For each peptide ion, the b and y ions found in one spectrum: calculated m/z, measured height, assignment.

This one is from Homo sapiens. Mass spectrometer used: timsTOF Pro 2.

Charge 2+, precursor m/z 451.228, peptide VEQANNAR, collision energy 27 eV
229.118 660 b2
357.177 186 b3
428.214 796 b4
474.242 728 y4
545.279 999 y5
656.300 542 b6
673.338 660 y6
802.380 779 y7

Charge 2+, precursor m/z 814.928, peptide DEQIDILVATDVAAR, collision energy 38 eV
245.077 240 b2
317.193 120 y3
373.135 971 b3
486.219 740 b4
531.289 102 y5
601.246 629 b5
632.336 361 y6
703.373 999 y7
714.330 490 b6
802.442 601 y8
827.415 268 b7
915.526 92 y9
926.483 462 b8
997.520 92 b9
1028.610 490 y10
1143.637 111 y11
1256.721 194 y12

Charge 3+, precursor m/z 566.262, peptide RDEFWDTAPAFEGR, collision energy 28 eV
361.183 572 y3
374.193 436 y7++
401.178 272 b3
508.251 400 y4
548.246 91 b4
579.289 336 y5
676.341 999 y6
734.326 291 b5
848.426 218 y8
849.353 436 b6
1021.437 354 b8

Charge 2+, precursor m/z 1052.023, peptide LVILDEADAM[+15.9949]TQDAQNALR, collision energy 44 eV
439.328 666 b4
601.342 777 y5
672.379 805 y6
754.435 999 b7
787.406 278 y7
869.461 638 b8

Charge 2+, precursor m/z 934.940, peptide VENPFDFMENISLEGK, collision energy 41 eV
204.134 714 y2
229.118 324 b2
333.177 575 y3
343.161 999 b3
440.214 61 b4
446.261 558 y4
533.293 675 y5
587.282 357 b5
646.377 240 y6
702.309 262 b6
760.420 246 y7
849.378 340 b7
889.463 335 y8
980.418 307 b8
1020.503 653 y9
1109.461 173 b9
1167.571 273 y10
1282.598 167 y11
1336.588 56 b11
1526.720 56 y13